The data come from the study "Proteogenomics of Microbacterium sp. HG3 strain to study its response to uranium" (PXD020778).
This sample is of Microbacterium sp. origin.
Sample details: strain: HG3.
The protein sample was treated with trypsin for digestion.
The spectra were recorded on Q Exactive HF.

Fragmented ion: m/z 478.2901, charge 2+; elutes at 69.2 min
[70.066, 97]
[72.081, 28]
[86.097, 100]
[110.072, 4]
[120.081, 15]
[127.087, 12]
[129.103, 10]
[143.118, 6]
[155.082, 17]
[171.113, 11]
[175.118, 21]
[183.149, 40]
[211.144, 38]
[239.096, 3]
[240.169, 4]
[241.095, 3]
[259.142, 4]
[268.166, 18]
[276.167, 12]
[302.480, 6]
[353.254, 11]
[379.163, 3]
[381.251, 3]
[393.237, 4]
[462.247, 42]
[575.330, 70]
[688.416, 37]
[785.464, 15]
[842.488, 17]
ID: LGPLLWTR, 0.99
Monoisotopic mass: 954.5651 Da | Precursor error: +0.6 ppm | Bond coverage: 7 of 7 | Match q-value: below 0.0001 | Measured neutral mass: 954.566 Da
Ions assigned: 175.118 = y1, 276.167 = y2, 462.247 = y3, 575.330 = y4, 688.416 = y5, 785.464 = y6, 393.237 = y6^2+, 842.488 = y7, 171.113 = b2, 268.166 = b3, 381.251 = b4, 259.142 = y2-NH3, 143.118 = a2, 240.169 = a3, 353.254 = a4, 127.087 = GP-CO internal, 155.082 = GP internal, 183.149 = PL-CO internal, 211.144 = PL internal, 70.066 = Imm-P, 86.097 = Imm-L/I